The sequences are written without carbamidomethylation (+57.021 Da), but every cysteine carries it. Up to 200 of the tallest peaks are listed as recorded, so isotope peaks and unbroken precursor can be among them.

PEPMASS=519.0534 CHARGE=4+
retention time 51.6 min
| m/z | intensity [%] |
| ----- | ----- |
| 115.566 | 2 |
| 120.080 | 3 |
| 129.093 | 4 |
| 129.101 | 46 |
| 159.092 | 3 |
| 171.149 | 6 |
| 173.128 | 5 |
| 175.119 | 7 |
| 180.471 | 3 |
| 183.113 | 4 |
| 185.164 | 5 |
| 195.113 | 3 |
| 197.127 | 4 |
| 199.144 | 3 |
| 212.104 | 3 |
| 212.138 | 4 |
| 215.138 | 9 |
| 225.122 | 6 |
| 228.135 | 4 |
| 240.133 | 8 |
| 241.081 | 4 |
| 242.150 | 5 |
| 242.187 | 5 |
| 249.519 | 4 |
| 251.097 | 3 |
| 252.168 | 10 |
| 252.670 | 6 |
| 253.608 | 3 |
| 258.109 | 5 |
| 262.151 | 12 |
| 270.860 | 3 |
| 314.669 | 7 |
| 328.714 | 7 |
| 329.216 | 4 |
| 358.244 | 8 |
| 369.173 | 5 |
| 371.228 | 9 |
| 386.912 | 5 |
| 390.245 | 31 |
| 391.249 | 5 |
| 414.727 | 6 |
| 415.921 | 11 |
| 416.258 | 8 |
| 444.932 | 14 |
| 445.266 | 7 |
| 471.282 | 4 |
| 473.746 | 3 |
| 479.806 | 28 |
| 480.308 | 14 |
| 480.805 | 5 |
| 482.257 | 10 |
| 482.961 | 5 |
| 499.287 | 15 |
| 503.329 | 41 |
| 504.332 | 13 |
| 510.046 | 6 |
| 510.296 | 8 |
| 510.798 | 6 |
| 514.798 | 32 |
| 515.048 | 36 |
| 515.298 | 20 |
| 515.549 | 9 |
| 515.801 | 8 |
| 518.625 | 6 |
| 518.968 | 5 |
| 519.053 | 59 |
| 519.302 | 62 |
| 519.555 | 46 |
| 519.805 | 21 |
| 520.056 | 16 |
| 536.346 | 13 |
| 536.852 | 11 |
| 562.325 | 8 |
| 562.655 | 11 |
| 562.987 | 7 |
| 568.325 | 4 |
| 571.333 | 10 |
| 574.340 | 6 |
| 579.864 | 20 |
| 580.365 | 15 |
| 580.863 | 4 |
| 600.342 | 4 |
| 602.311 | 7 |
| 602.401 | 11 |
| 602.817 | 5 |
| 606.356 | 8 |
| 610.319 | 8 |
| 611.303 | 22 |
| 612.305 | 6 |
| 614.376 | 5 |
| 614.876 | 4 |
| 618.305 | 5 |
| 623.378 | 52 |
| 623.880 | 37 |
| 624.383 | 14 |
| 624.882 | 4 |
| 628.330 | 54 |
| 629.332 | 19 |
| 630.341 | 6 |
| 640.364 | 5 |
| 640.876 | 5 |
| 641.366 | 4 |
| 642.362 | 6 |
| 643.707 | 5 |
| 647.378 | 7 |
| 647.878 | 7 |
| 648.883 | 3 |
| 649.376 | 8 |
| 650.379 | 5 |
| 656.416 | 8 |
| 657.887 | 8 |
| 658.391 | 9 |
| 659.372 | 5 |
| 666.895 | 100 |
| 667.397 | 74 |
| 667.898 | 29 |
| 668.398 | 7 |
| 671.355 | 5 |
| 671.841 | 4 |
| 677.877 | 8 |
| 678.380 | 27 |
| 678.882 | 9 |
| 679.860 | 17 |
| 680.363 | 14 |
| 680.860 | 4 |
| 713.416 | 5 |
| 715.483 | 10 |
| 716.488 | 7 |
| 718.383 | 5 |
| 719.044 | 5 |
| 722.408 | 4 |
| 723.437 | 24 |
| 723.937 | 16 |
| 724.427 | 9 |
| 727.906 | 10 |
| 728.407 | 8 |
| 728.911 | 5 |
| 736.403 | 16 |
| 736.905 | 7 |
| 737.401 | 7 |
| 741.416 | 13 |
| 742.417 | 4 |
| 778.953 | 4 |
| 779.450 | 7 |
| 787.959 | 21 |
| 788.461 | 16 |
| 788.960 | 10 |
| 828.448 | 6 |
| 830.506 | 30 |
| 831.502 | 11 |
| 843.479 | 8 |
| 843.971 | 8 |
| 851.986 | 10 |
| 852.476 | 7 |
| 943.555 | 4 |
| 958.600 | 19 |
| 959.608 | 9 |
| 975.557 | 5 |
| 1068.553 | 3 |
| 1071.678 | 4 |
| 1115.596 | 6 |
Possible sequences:
* KELQELSSSIKDLVLKSR - 99%
Theoretical neutral mass: 2072.1841 Da; Precursor mass error: +0.2 ppm; Protein: E3 UFM1-protein ligase 1 (UFL1, O94874); Species: Homo sapiens; Observed mass: 2072.184 Da; Residues the ladder does not order: K1-L3
Fragment ions: y1 at 175.119; y2 at 262.151; y3 at 390.245; y4 at 503.329; y4^2+ at 252.168; y5 at 602.401; y6 at 715.483; y6^2+ at 358.244; y7 at 830.506; y8 at 958.600; y8^2+ at 479.806; y9 at 1071.678; y9^2+ at 536.346; y10^2+ at 579.864; y10^3+ at 386.912; y11^2+ at 623.378; y11^3+ at 415.921; y12^2+ at 666.895; y12^3+ at 444.932; y13^2+ at 723.437; y14^2+ at 787.959; y15^2+ at 851.986; y15^3+ at 568.325; b3 at 371.228; b4 at 499.287; b5 at 628.330; b5^2+ at 314.669; b6 at 741.416; b7 at 828.448; b7^2+ at 414.727; b10 at 1115.596; b12^2+ at 679.860; b13^2+ at 736.403; y11-H2O^2+ at 614.376; y12-H2O^2+ at 657.887; y14-H2O^2+ at 778.953; y14-NH3^2+ at 779.450; y15-NH3^2+ at 843.479; b2-H2O at 240.133; b4-NH3 at 482.257; b5-H2O at 610.319; b5-NH3 at 611.303; b12-NH3^2+ at 671.355; a6 at 713.416; parent-NH3^4+ at 514.798; parent^4+ at 519.053; internal LQ at 242.150; internal IK at 242.187; internal QE at 258.109; internal SIK at 329.216; y4^2+ iso1 at 252.670; y3 iso1 at 391.249; y11^3+ iso1 at 416.258; y12^3+ iso1 at 445.266; y8^2+ iso1 at 480.308; y8^2+ iso2 at 480.805; y4 iso1 at 504.332; parent-NH3^4+ iso1 at 515.048; parent-NH3^4+ iso2 at 515.298; parent-NH3^4+ iso3 at 515.549; parent^4+ iso1 at 519.302; parent^4+ iso2 at 519.555; parent^4+ iso3 at 519.805; y9^2+ iso1 at 536.852; y10^2+ iso1 at 580.365; y10^2+ iso2 at 580.863; b5-NH3 iso1 at 612.305; y11-H2O^2+ iso1 at 614.876; y11^2+ iso1 at 623.880; y11^2+ iso2 at 624.383; y11^2+ iso3 at 624.882; b5 iso1 at 629.332; b5 iso2 at 630.341; y12-H2O^2+ iso1 at 658.391; y12^2+ iso1 at 667.397; y12^2+ iso2 at 667.898; y12^2+ iso3 at 668.398; b12^2+ iso1 at 680.363; b12^2+ iso2 at 680.860; y6 iso1 at 716.488; y13^2+ iso1 at 723.937; b13^2+ iso1 at 736.905; b13^2+ iso2 at 737.401; b6 iso1 at 742.417; y14^2+ iso1 at 788.461; y14^2+ iso2 at 788.960; y7 iso1 at 831.502; y8 iso1 at 959.608

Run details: The analysed material came from Homo sapiens. Experimental condition: strain: HAP1; material: cells; genotype: ADO knockout, transfected with JUNB-FLAG plasmid; health: chronic myelogenous leukemia derived cell line; treatment: non-targeting control siRNA; dose: 25 nM siRNA; medium: IMDM; extract: JUNB-FLAG immunoprecipitation (Flag-Trap), Arg-C digest. Fragmentation by HCD; spectra measured on Orbitrap Eclipse.